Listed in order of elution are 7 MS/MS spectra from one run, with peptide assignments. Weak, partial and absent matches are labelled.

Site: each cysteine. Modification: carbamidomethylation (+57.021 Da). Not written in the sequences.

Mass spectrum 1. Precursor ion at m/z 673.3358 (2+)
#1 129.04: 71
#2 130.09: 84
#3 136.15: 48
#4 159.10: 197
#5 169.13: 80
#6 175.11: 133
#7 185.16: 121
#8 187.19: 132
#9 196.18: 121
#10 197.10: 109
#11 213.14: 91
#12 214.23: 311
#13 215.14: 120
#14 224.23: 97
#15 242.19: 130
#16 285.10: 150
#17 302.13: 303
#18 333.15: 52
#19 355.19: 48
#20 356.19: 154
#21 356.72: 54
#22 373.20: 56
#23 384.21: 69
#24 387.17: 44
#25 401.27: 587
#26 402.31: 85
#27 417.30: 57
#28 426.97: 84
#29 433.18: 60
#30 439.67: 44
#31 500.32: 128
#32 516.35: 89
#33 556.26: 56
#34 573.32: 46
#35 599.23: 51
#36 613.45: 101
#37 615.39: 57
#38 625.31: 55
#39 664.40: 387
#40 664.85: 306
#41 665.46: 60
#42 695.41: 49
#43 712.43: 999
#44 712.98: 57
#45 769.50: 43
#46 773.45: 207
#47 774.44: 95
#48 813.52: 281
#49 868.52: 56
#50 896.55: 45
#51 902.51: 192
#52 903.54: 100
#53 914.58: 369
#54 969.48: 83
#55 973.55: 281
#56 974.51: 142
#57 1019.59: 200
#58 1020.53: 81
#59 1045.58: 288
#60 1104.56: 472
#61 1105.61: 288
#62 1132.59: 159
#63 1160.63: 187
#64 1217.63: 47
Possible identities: {"QIMAECLVPER": 0.99}
Error: +3.0 ppm
Bond coverage: 9 of 10
Ions assigned:
#1 129.04: 71 unassigned
#2 130.09: 84 unassigned
#3 136.15: 48 unassigned
#4 159.10: 197 unassigned
#5 169.13: 80 unassigned
#6 175.11: 133 y1
#7 185.16: 121 unassigned
#8 187.19: 132 unassigned
#9 196.18: 121 unassigned
#10 197.10: 109 unassigned
#11 213.14: 91 unassigned
#12 214.23: 311 a2
#13 215.14: 120 unassigned
#14 224.23: 97 b2-H2O
#15 242.19: 130 b2
#16 285.10: 150 unassigned
#17 302.13: 303 unassigned
#18 333.15: 52 unassigned
#19 355.19: 48 b3-H2O
#20 356.19: 154 b3-NH3
#21 356.72: 54 unassigned
#22 373.20: 56 b3
#23 384.21: 69 y3-NH3
#24 387.17: 44 y6^2
#25 401.27: 587 y3
#26 402.31: 85 y3 isotope
#27 417.30: 57 unassigned
#28 426.97: 84 unassigned
#29 433.18: 60 unassigned
#30 439.67: 44 unassigned
#31 500.32: 128 y4
#32 516.35: 89 unassigned
#33 556.26: 56 b5-NH3
#34 573.32: 46 b5
#35 599.23: 51 unassigned
#36 613.45: 101 y5
#37 615.39: 57 unassigned
#38 625.31: 55 unassigned
#39 664.40: 387 parent-H2O^2
#40 664.85: 306 unassigned
#41 665.46: 60 unassigned
#42 695.41: 49 unassigned
#43 712.43: 999 unassigned
#44 712.98: 57 unassigned
#45 769.50: 43 unassigned
#46 773.45: 207 y6
#47 774.44: 95 y6 isotope
#48 813.52: 281 unassigned
#49 868.52: 56 unassigned
#50 896.55: 45 unassigned
#51 902.51: 192 y7
#52 903.54: 100 y7 isotope
#53 914.58: 369 unassigned
#54 969.48: 83 unassigned
#55 973.55: 281 y8
#56 974.51: 142 y8 isotope
#57 1019.59: 200 unassigned
#58 1020.53: 81 unassigned
#59 1045.58: 288 unassigned
#60 1104.56: 472 y9
#61 1105.61: 288 y9 isotope
#62 1132.59: 159 unassigned
#63 1160.63: 187 unassigned
#64 1217.63: 47 y10

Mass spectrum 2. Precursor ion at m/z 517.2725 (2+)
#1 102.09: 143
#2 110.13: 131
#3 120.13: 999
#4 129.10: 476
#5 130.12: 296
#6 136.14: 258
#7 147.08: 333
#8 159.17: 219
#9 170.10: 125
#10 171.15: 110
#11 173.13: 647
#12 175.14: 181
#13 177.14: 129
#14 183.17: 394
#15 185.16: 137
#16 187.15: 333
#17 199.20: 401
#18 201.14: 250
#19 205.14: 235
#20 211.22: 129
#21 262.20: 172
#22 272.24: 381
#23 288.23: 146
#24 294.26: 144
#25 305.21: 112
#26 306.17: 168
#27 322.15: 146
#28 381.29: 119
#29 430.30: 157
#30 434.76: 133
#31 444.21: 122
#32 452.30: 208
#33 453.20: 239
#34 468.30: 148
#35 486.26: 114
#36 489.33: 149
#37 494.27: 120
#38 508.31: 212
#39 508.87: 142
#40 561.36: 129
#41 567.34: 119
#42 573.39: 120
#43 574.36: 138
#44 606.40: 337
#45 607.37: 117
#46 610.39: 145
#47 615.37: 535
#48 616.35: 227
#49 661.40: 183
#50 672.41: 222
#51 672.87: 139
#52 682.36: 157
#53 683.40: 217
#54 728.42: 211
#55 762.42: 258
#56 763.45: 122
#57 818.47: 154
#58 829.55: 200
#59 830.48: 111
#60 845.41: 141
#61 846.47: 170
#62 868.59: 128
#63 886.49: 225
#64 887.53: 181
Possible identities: {"FGTLYGTFK": 0.99}
Error: +2.3 ppm
Bond coverage: 7 of 8
Ions assigned:
#1 102.09: 143 unassigned
#2 110.13: 131 unassigned
#3 120.13: 999 unassigned
#4 129.10: 476 y1-H2O
#5 130.12: 296 unassigned
#6 136.14: 258 imm. Y
#7 147.08: 333 y1
#8 159.17: 219 unassigned
#9 170.10: 125 unassigned
#10 171.15: 110 unassigned
#11 173.13: 647 unassigned
#12 175.14: 181 unassigned
#13 177.14: 129 a2
#14 183.17: 394 unassigned
#15 185.16: 137 unassigned
#16 187.15: 333 b2-H2O
#17 199.20: 401 unassigned
#18 201.14: 250 unassigned
#19 205.14: 235 b2
#20 211.22: 129 unassigned
#21 262.20: 172 unassigned
#22 272.24: 381 unassigned
#23 288.23: 146 b3-H2O
#24 294.26: 144 y2
#25 305.21: 112 unassigned
#26 306.17: 168 b3
#27 322.15: 146 unassigned
#28 381.29: 119 unassigned
#29 430.30: 157 unassigned
#30 434.76: 133 unassigned
#31 444.21: 122 unassigned
#32 452.30: 208 y4
#33 453.20: 239 unassigned
#34 468.30: 148 unassigned
#35 486.26: 114 unassigned
#36 489.33: 149 unassigned
#37 494.27: 120 unassigned
#38 508.31: 212 parent-H2O^2
#39 508.87: 142 unassigned
#40 561.36: 129 unassigned
#41 567.34: 119 unassigned
#42 573.39: 120 unassigned
#43 574.36: 138 unassigned
#44 606.40: 337 unassigned
#45 607.37: 117 unassigned
#46 610.39: 145 unassigned
#47 615.37: 535 y5
#48 616.35: 227 y5 isotope
#49 661.40: 183 unassigned
#50 672.41: 222 unassigned
#51 672.87: 139 unassigned
#52 682.36: 157 unassigned
#53 683.40: 217 unassigned
#54 728.42: 211 y6
#55 762.42: 258 unassigned
#56 763.45: 122 unassigned
#57 818.47: 154 unassigned
#58 829.55: 200 y7
#59 830.48: 111 y7 isotope
#60 845.41: 141 unassigned
#61 846.47: 170 unassigned
#62 868.59: 128 unassigned
#63 886.49: 225 y8
#64 887.53: 181 unassigned

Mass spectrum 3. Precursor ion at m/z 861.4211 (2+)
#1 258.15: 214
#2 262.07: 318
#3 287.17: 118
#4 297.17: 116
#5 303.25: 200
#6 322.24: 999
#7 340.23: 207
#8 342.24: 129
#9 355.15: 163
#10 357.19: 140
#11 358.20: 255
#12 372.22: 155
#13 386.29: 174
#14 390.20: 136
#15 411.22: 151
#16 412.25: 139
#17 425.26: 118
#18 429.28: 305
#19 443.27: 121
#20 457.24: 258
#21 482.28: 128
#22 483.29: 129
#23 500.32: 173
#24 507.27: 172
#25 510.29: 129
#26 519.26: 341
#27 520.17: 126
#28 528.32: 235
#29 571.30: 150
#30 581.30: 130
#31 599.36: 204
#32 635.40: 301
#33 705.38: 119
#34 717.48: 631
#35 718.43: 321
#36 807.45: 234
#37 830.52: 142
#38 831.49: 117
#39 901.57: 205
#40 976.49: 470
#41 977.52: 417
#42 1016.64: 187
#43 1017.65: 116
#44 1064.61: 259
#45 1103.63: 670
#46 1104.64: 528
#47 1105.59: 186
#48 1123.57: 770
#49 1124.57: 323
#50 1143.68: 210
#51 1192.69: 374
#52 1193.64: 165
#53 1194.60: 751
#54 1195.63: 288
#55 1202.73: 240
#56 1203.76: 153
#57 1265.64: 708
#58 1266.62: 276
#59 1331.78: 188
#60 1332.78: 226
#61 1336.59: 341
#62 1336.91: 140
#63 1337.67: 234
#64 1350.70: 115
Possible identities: {"TCQEVSDALPIMTGAK isolated at M+1": 0.90}
Bond coverage: 9 of 15
Ions assigned:
#1 258.15: 214 unassigned
#2 262.07: 318 b2
#3 287.17: 118 unassigned
#4 297.17: 116 unassigned
#5 303.25: 200 unassigned
#6 322.24: 999 unassigned
#7 340.23: 207 unassigned
#8 342.24: 129 unassigned
#9 355.15: 163 unassigned
#10 357.19: 140 unassigned
#11 358.20: 255 unassigned
#12 372.22: 155 b3-H2O
#13 386.29: 174 unassigned
#14 390.20: 136 b3
#15 411.22: 151 unassigned
#16 412.25: 139 unassigned
#17 425.26: 118 unassigned
#18 429.28: 305 unassigned
#19 443.27: 121 unassigned
#20 457.24: 258 unassigned
#21 482.28: 128 unassigned
#22 483.29: 129 unassigned
#23 500.32: 173 unassigned
#24 507.27: 172 y5
#25 510.29: 129 unassigned
#26 519.26: 341 b4
#27 520.17: 126 b4 isotope
#28 528.32: 235 unassigned
#29 571.30: 150 unassigned
#30 581.30: 130 unassigned
#31 599.36: 204 unassigned
#32 635.40: 301 unassigned
#33 705.38: 119 b6
#34 717.48: 631 y7
#35 718.43: 321 y7 isotope
#36 807.45: 234 unassigned
#37 830.52: 142 y8
#38 831.49: 117 unassigned
#39 901.57: 205 y9
#40 976.49: 470 unassigned
#41 977.52: 417 unassigned
#42 1016.64: 187 y10
#43 1017.65: 116 y10 isotope
#44 1064.61: 259 unassigned
#45 1103.63: 670 y11
#46 1104.64: 528 y11 isotope
#47 1105.59: 186 unassigned
#48 1123.57: 770 unassigned
#49 1124.57: 323 unassigned
#50 1143.68: 210 unassigned
#51 1192.69: 374 unassigned
#52 1193.64: 165 unassigned
#53 1194.60: 751 unassigned
#54 1195.63: 288 unassigned
#55 1202.73: 240 y12
#56 1203.76: 153 y12 isotope
#57 1265.64: 708 unassigned
#58 1266.62: 276 unassigned
#59 1331.78: 188 y13
#60 1332.78: 226 unassigned
#61 1336.59: 341 unassigned
#62 1336.91: 140 unassigned
#63 1337.67: 234 unassigned
#64 1350.70: 115 unassigned

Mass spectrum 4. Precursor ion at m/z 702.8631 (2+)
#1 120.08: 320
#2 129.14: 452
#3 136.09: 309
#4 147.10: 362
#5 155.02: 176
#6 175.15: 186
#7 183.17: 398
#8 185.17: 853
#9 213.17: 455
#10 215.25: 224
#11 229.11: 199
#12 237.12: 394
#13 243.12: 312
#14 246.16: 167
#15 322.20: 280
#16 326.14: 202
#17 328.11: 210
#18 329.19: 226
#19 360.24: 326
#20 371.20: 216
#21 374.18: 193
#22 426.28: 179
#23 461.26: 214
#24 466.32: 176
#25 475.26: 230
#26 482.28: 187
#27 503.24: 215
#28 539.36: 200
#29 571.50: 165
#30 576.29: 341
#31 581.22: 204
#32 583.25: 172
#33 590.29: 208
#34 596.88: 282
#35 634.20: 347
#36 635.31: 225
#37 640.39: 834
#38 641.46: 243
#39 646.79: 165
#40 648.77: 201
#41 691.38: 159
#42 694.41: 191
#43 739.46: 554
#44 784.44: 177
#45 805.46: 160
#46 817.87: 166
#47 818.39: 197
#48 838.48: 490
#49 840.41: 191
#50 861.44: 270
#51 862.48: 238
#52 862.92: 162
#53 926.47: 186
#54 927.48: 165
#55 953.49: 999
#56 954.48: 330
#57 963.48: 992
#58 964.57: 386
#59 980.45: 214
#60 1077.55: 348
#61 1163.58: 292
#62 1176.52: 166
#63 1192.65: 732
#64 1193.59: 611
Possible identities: {"LVDNPFEEWKK": 0.99}
Error: +2.2 ppm
Bond coverage: 7 of 10
Ions assigned:
#1 120.08: 320 imm. F
#2 129.14: 452 y1-H2O
#3 136.09: 309 unassigned
#4 147.10: 362 y1
#5 155.02: 176 unassigned
#6 175.15: 186 unassigned
#7 183.17: 398 unassigned
#8 185.17: 853 a2
#9 213.17: 455 b2
#10 215.25: 224 unassigned
#11 229.11: 199 unassigned
#12 237.12: 394 unassigned
#13 243.12: 312 unassigned
#14 246.16: 167 unassigned
#15 322.20: 280 unassigned
#16 326.14: 202 unassigned
#17 328.11: 210 b3
#18 329.19: 226 unassigned
#19 360.24: 326 y5^2
#20 371.20: 216 unassigned
#21 374.18: 193 unassigned
#22 426.28: 179 unassigned
#23 461.26: 214 y3
#24 466.32: 176 unassigned
#25 475.26: 230 unassigned
#26 482.28: 187 y7^2
#27 503.24: 215 unassigned
#28 539.36: 200 b5 or y8^2
#29 571.50: 165 unassigned
#30 576.29: 341 unassigned
#31 581.22: 204 unassigned
#32 583.25: 172 unassigned
#33 590.29: 208 y4
#34 596.88: 282 y9^2
#35 634.20: 347 unassigned
#36 635.31: 225 unassigned
#37 640.39: 834 unassigned
#38 641.46: 243 unassigned
#39 646.79: 165 unassigned
#40 648.77: 201 unassigned
#41 691.38: 159 unassigned
#42 694.41: 191 unassigned
#43 739.46: 554 unassigned
#44 784.44: 177 unassigned
#45 805.46: 160 unassigned
#46 817.87: 166 unassigned
#47 818.39: 197 unassigned
#48 838.48: 490 unassigned
#49 840.41: 191 unassigned
#50 861.44: 270 unassigned
#51 862.48: 238 unassigned
#52 862.92: 162 unassigned
#53 926.47: 186 b8-H2O
#54 927.48: 165 unassigned
#55 953.49: 999 unassigned
#56 954.48: 330 unassigned
#57 963.48: 992 y7
#58 964.57: 386 y7 isotope
#59 980.45: 214 unassigned
#60 1077.55: 348 y8
#61 1163.58: 292 unassigned
#62 1176.52: 166 unassigned
#63 1192.65: 732 y9
#64 1193.59: 611 y9 isotope

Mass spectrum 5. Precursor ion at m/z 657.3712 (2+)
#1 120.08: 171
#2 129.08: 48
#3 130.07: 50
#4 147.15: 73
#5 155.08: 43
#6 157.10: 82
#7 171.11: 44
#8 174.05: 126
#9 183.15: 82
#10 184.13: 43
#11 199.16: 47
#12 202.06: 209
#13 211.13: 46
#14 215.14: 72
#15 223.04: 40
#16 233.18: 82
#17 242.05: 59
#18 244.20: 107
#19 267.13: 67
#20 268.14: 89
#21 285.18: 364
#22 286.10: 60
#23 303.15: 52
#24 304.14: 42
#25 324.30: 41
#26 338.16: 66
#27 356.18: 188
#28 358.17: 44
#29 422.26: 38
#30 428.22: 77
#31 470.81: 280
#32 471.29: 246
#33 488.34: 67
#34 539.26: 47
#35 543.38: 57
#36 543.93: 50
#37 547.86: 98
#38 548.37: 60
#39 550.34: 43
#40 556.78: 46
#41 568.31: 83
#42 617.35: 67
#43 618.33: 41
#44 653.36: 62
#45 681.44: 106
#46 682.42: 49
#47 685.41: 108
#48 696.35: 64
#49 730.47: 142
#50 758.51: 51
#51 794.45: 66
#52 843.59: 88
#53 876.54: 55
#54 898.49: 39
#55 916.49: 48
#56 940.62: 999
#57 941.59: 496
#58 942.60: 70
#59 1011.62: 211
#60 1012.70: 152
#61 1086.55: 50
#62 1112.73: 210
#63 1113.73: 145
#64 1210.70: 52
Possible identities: {"NSTAPLIEDLIK": 0.99}
Error: +3.1 ppm
Bond coverage: 8 of 11
Ions assigned:
#1 120.08: 171 unassigned
#2 129.08: 48 y1-H2O
#3 130.07: 50 y1-NH3
#4 147.15: 73 y1
#5 155.08: 43 unassigned
#6 157.10: 82 unassigned
#7 171.11: 44 unassigned
#8 174.05: 126 a2
#9 183.15: 82 unassigned
#10 184.13: 43 unassigned
#11 199.16: 47 unassigned
#12 202.06: 209 b2
#13 211.13: 46 unassigned
#14 215.14: 72 unassigned
#15 223.04: 40 unassigned
#16 233.18: 82 unassigned
#17 242.05: 59 unassigned
#18 244.20: 107 unassigned
#19 267.13: 67 unassigned
#20 268.14: 89 unassigned
#21 285.18: 364 b3-H2O
#22 286.10: 60 unassigned
#23 303.15: 52 b3
#24 304.14: 42 unassigned
#25 324.30: 41 unassigned
#26 338.16: 66 unassigned
#27 356.18: 188 b4-H2O
#28 358.17: 44 unassigned
#29 422.26: 38 y7^2
#30 428.22: 77 unassigned
#31 470.81: 280 y8^2
#32 471.29: 246 b5
#33 488.34: 67 y4
#34 539.26: 47 unassigned
#35 543.38: 57 unassigned
#36 543.93: 50 unassigned
#37 547.86: 98 y10-H2O^2
#38 548.37: 60 unassigned
#39 550.34: 43 unassigned
#40 556.78: 46 unassigned
#41 568.31: 83 unassigned
#42 617.35: 67 y5
#43 618.33: 41 unassigned
#44 653.36: 62 unassigned
#45 681.44: 106 unassigned
#46 682.42: 49 unassigned
#47 685.41: 108 unassigned
#48 696.35: 64 unassigned
#49 730.47: 142 y6
#50 758.51: 51 unassigned
#51 794.45: 66 unassigned
#52 843.59: 88 y7
#53 876.54: 55 unassigned
#54 898.49: 39 unassigned
#55 916.49: 48 unassigned
#56 940.62: 999 y8
#57 941.59: 496 unassigned
#58 942.60: 70 unassigned
#59 1011.62: 211 y9
#60 1012.70: 152 y9 isotope
#61 1086.55: 50 unassigned
#62 1112.73: 210 y10
#63 1113.73: 145 y10 isotope
#64 1210.70: 52 unassigned

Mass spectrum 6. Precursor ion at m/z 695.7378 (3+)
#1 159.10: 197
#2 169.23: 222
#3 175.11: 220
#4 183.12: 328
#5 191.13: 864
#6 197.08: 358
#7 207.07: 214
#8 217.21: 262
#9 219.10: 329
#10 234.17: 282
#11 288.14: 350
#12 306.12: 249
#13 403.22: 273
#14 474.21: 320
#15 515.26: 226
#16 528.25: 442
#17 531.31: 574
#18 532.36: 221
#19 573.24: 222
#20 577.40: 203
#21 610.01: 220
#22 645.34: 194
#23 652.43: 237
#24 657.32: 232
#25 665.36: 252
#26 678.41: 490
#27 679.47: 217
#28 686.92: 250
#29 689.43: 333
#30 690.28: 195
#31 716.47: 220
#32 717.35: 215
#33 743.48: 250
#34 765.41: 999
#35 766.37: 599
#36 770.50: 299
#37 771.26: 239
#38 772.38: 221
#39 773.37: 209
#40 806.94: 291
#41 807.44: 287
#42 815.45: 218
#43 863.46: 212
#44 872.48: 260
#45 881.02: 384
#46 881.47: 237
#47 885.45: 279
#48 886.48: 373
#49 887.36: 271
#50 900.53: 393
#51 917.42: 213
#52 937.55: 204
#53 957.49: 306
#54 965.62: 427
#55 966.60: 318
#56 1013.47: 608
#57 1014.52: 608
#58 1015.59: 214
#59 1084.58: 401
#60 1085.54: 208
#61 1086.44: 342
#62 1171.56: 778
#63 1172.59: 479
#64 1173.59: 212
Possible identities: {"IKEIFAIVAISPSAAGLEQK": 0.90}
Error: +1.6 ppm
Bond coverage: 5 of 19
Ions assigned:
#1 159.10: 197 unassigned
#2 169.23: 222 unassigned
#3 175.11: 220 unassigned
#4 183.12: 328 unassigned
#5 191.13: 864 unassigned
#6 197.08: 358 unassigned
#7 207.07: 214 unassigned
#8 217.21: 262 unassigned
#9 219.10: 329 unassigned
#10 234.17: 282 unassigned
#11 288.14: 350 unassigned
#12 306.12: 249 unassigned
#13 403.22: 273 unassigned
#14 474.21: 320 unassigned
#15 515.26: 226 unassigned
#16 528.25: 442 unassigned
#17 531.31: 574 unassigned
#18 532.36: 221 unassigned
#19 573.24: 222 unassigned
#20 577.40: 203 unassigned
#21 610.01: 220 unassigned
#22 645.34: 194 y6
#23 652.43: 237 unassigned
#24 657.32: 232 unassigned
#25 665.36: 252 unassigned
#26 678.41: 490 unassigned
#27 679.47: 217 unassigned
#28 686.92: 250 unassigned
#29 689.43: 333 unassigned
#30 690.28: 195 unassigned
#31 716.47: 220 y7
#32 717.35: 215 unassigned
#33 743.48: 250 unassigned
#34 765.41: 999 unassigned
#35 766.37: 599 unassigned
#36 770.50: 299 unassigned
#37 771.26: 239 unassigned
#38 772.38: 221 unassigned
#39 773.37: 209 unassigned
#40 806.94: 291 unassigned
#41 807.44: 287 unassigned
#42 815.45: 218 b7
#43 863.46: 212 unassigned
#44 872.48: 260 unassigned
#45 881.02: 384 unassigned
#46 881.47: 237 unassigned
#47 885.45: 279 unassigned
#48 886.48: 373 unassigned
#49 887.36: 271 unassigned
#50 900.53: 393 y9
#51 917.42: 213 unassigned
#52 937.55: 204 unassigned
#53 957.49: 306 unassigned
#54 965.62: 427 unassigned
#55 966.60: 318 unassigned
#56 1013.47: 608 unassigned
#57 1014.52: 608 unassigned
#58 1015.59: 214 unassigned
#59 1084.58: 401 unassigned
#60 1085.54: 208 unassigned
#61 1086.44: 342 unassigned
#62 1171.56: 778 y12
#63 1172.59: 479 y12 isotope
#64 1173.59: 212 unassigned

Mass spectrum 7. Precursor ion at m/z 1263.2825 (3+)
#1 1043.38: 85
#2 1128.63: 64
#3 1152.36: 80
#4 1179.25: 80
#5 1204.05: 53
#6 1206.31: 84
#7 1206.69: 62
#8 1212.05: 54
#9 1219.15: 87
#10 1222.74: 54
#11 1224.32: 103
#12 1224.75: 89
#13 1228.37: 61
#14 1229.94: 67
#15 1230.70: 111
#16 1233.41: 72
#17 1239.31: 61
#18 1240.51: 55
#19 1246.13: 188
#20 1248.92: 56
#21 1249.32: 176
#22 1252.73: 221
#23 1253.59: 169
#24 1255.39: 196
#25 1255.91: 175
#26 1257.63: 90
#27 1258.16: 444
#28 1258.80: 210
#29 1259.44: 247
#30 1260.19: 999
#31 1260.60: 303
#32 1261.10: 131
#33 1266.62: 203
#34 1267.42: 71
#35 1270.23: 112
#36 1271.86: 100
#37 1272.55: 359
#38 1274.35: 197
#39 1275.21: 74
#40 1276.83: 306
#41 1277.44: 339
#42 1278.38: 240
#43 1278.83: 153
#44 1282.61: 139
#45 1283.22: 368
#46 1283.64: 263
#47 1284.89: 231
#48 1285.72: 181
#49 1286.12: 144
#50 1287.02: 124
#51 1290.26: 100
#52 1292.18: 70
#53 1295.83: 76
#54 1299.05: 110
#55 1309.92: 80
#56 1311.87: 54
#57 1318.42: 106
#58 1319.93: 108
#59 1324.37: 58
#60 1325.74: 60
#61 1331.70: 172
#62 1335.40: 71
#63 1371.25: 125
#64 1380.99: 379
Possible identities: {"NYSEAINSLNQAIELNPENSTALHLLGTMMNEQK": 0.60}
Ions assigned:
#1 1043.38: 85 unassigned
#2 1128.63: 64 unassigned
#3 1152.36: 80 unassigned
#4 1179.25: 80 unassigned
#5 1204.05: 53 unassigned
#6 1206.31: 84 unassigned
#7 1206.69: 62 unassigned
#8 1212.05: 54 unassigned
#9 1219.15: 87 unassigned
#10 1222.74: 54 unassigned
#11 1224.32: 103 unassigned
#12 1224.75: 89 unassigned
#13 1228.37: 61 unassigned
#14 1229.94: 67 unassigned
#15 1230.70: 111 unassigned
#16 1233.41: 72 unassigned
#17 1239.31: 61 unassigned
#18 1240.51: 55 unassigned
#19 1246.13: 188 unassigned
#20 1248.92: 56 unassigned
#21 1249.32: 176 unassigned
#22 1252.73: 221 unassigned
#23 1253.59: 169 unassigned
#24 1255.39: 196 unassigned
#25 1255.91: 175 unassigned
#26 1257.63: 90 unassigned
#27 1258.16: 444 unassigned
#28 1258.80: 210 unassigned
#29 1259.44: 247 unassigned
#30 1260.19: 999 unassigned
#31 1260.60: 303 unassigned
#32 1261.10: 131 unassigned
#33 1266.62: 203 unassigned
#34 1267.42: 71 unassigned
#35 1270.23: 112 unassigned
#36 1271.86: 100 unassigned
#37 1272.55: 359 unassigned
#38 1274.35: 197 unassigned
#39 1275.21: 74 unassigned
#40 1276.83: 306 unassigned
#41 1277.44: 339 y23^2
#42 1278.38: 240 unassigned
#43 1278.83: 153 unassigned
#44 1282.61: 139 unassigned
#45 1283.22: 368 unassigned
#46 1283.64: 263 unassigned
#47 1284.89: 231 unassigned
#48 1285.72: 181 unassigned
#49 1286.12: 144 unassigned
#50 1287.02: 124 unassigned
#51 1290.26: 100 unassigned
#52 1292.18: 70 unassigned
#53 1295.83: 76 unassigned
#54 1299.05: 110 unassigned
#55 1309.92: 80 unassigned
#56 1311.87: 54 unassigned
#57 1318.42: 106 unassigned
#58 1319.93: 108 unassigned
#59 1324.37: 58 unassigned
#60 1325.74: 60 unassigned
#61 1331.70: 172 unassigned
#62 1335.40: 71 unassigned
#63 1371.25: 125 unassigned
#64 1380.99: 379 unassigned

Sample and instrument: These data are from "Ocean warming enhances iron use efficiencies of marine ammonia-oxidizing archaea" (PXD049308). Sample: Nitrosopumilus maritimus SCM1. Sample conditions: strain: SCM1; material: whole cells; medium: trace metal clean medium with 1 mM ammonia. The proteins had been digested by trypsin. The experiment used Orbitrap Fusion as its mass spectrometer. Fragment m/z values are accurate only to about 0.5.